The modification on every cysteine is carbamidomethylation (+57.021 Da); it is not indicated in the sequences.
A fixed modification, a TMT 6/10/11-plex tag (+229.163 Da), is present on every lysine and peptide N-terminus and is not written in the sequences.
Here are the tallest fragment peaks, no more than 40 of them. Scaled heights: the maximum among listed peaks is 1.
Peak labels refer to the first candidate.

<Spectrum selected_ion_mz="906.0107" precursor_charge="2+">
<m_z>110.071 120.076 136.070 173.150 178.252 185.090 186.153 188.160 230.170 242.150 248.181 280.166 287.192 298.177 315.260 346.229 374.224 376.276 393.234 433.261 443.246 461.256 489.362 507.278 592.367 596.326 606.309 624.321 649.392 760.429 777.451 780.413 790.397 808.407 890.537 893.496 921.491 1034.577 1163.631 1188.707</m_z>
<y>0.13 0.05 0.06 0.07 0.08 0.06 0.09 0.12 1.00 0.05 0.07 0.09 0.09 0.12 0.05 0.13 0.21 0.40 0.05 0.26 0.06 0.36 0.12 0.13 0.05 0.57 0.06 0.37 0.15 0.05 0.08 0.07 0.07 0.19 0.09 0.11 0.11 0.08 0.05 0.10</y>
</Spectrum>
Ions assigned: 376.276 = y1 +K, 489.362 = y2 +L, 649.392 = y3 +C, 777.451 = y4 +Q, 890.537 = y5 +L, 287.192 = b1 +G, 374.224 = b2 +S, 461.256 = b3 +S, 624.321 = b4 +Y, 808.407 = b6 +PS, 921.491 = b7 +L, 1034.577 = b8 +L, 760.429 = y4-NH3, 443.246 = b3-H2O, 606.309 = b4-H2O, 790.397 = b6-H2O, 346.229 = a2, 433.261 = a3, 596.326 = a4, 780.413 = a6, 893.496 = a7, 242.150 = internal-LQ, 280.166 = internal-PSL-H2O, 298.177 = internal-PSL, 230.170 = intact tag
Likeliest peptide: GSSYPSLLQCLK (confident)
Molecular formula: C75[13C]8H137N17[15N]2O23S | Calculated monoisotopic mass: 1810.0065 Da | Precursor error: +0.2 ppm | Share of listed intensity explained: 81% | Bonds covered: 10 of 11 | Organism: Sus scrofa

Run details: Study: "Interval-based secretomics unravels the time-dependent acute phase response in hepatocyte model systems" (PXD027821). Sample origin: Homo sapiens. Proteins were subjected to digestion with trypsin. Instrument | Q Exactive.